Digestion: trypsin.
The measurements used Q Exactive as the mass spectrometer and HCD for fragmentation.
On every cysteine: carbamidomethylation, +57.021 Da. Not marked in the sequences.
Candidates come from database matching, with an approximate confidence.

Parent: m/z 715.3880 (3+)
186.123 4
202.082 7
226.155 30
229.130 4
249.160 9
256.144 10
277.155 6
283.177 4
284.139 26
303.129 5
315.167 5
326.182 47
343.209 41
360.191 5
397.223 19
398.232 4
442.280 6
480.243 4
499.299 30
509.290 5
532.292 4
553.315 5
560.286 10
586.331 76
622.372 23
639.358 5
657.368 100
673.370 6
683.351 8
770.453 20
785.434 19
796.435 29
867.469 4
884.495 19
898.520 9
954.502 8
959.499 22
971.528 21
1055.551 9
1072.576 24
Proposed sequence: SSPKPWIYLTSNLASGVPAR (prob. 0.99)
Calculated monoisotopic mass: 2143.1426 Da; Mass error: -0.2 ppm; Matched intensity: 95%; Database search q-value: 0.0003; Measured neutral mass: 2143.142 Da
Annotation:
202.082 int(SN)
226.155 int(PK)
229.130 y2-NH3
249.160 int(IY-CO)
256.144 int(PW-CO)
277.155 int(IY)
284.139 int(PW)
303.129 int(TSN)
315.167 int(SNL)
326.182 y3-NH3
343.209 y3
397.223 int(PWI)
442.280 y4
480.243 b5-NH3
499.299 y5
509.290 int(PKPW)
560.286 int(PWIY)
586.331 y6
622.372 int(PKPWI)
639.358 y7-H2O
657.368 y7
673.370 int(PWIYL)
683.351 b6
770.453 y8
785.434 int(PKPWIY)
796.435 b7
867.469 y9-NH3
884.495 y9
954.502 y10-NH3
959.499 b8
971.528 y10
1055.551 b9-NH3
1072.576 b9